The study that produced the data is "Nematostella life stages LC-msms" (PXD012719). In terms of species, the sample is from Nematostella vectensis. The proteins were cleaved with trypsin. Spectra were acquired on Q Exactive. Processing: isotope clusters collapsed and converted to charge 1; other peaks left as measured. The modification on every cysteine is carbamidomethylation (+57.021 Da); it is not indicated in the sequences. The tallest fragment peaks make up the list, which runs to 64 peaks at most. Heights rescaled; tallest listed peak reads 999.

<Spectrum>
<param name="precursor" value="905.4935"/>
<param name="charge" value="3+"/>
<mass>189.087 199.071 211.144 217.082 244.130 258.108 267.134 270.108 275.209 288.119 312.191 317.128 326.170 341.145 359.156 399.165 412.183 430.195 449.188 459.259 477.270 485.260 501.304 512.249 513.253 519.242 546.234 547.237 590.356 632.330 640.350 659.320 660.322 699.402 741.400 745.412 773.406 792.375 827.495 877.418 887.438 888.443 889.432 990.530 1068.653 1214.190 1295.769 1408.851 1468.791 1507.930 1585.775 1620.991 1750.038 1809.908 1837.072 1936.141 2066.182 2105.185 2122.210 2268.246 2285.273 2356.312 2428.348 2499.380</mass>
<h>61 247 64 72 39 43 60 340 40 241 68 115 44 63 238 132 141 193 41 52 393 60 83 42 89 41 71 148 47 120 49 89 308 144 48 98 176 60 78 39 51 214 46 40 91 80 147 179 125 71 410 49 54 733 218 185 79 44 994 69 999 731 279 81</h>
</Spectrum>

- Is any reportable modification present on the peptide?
  Nope.

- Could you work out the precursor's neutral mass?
  2713.459 Da, the result of (m/z minus 1.00728) times 3.

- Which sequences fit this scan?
  DTAAAYGEVSELVINILQKPTPEKK
Chance of being right: 99%
Other candidates: -

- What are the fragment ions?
  - a2+, 189.09
- b2-H2O+, 199.07
- b2+, 217.08
- int. TAA, 244.13
- b3-H2O+, 270.11
- y2+, 275.21
- b3+, 288.12
- b4-H2O+, 341.15
- b4+, 359.16
- b5-H2O+, 412.18
- b5+, 430.20
- y4+, 501.30
- y6+, 699.40
- y7+, 827.50
- y9+, 1068.65
- y22++, 1214.19
- y11+, 1295.77
- y12+, 1408.85
- y13+, 1507.93
- y14+, 1620.99
- y15+, 1750.04
- y16+, 1837.07
- y17+, 1936.14
- y19-NH3+, 2105.19
- y19+, 2122.21
- y20-NH3+, 2268.25
- y20+, 2285.27
- y21+, 2356.31

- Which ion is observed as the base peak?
  Assignment for m/z 2285.273: y20+, i.e. the last 20 residues (YGEVSELVINILQKPTPEKK), charge 1+.

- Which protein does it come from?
  Talin (NEMVEDRAFT_v1g159935, A7RL15), residues 2261 to 2285.

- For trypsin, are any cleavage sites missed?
  After K24; 1 in total.